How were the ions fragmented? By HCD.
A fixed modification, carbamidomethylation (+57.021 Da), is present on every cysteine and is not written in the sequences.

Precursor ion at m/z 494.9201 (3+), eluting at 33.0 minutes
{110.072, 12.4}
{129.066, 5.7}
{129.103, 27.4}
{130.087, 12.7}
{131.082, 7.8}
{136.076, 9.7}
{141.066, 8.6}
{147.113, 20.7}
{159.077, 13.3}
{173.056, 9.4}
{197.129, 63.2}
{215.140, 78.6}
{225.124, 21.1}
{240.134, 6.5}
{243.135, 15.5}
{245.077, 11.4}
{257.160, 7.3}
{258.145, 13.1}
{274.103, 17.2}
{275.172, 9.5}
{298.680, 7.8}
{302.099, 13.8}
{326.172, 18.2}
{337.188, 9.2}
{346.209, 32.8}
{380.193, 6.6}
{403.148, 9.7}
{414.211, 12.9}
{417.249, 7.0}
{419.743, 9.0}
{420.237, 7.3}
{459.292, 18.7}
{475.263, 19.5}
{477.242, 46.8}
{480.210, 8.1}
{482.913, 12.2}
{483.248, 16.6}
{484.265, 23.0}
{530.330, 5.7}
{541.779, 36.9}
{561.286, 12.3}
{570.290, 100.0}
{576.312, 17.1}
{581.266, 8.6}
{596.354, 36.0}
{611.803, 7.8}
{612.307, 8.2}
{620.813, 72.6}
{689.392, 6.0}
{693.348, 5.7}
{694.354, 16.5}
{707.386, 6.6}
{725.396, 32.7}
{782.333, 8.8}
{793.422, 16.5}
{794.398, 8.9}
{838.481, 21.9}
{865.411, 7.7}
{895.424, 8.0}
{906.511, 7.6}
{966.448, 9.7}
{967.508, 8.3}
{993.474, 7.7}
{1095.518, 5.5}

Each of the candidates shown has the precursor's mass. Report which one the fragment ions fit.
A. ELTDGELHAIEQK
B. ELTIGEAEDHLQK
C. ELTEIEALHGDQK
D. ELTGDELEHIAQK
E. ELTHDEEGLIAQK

Choice D, ELTGDELEHIAQK. Matching the b and y ions to the spectrum gives 12 for A, 5 for B, 5 for C, 14 for D and 7 for E.

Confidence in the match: 99%
Assigned peaks:
- 570.29: y(10)++
- 215.14: a(2)
- 620.81: y(11)++
- 541.78: y(9)++
- 596.35: y(5)
- 346.21: y(3)
- 725.40: y(6)
- 129.10: y(1)-H2O
- 484.27: y(8)++
- 838.48: y(7)
- 225.12: b(2)-H2O
- 147.11: y(1)
- 475.26: y(8)-H2O++
- 459.29: y(4)
- 326.17: b(3)-H2O
- 274.10: int(TGD)
- 243.14: b(2)
- 302.10: int(GDE)
- 159.08: int(TG)
- 258.15: y(2)-NH3
- 414.21: y(11)+++
- 130.09: y(1)-NH3
- 110.07: immonium H
- 561.29: y(10)-H2O++
- 245.08: int(DE)
- 403.15: int(TGDE)
- 275.17: y(2)
- 173.06: int(GD)
- 419.74: y(7)++
- 141.07: int(TG-H2O)
- 612.31: y(11)-H2O++ isotope
- 298.68: y(5)++
- 611.80: y(11)-H2O++
- 131.08: int(TG-CO)
- 257.16: y(2)-H2O
- 380.19: int(LEH)
- 707.39: y(6)-H2O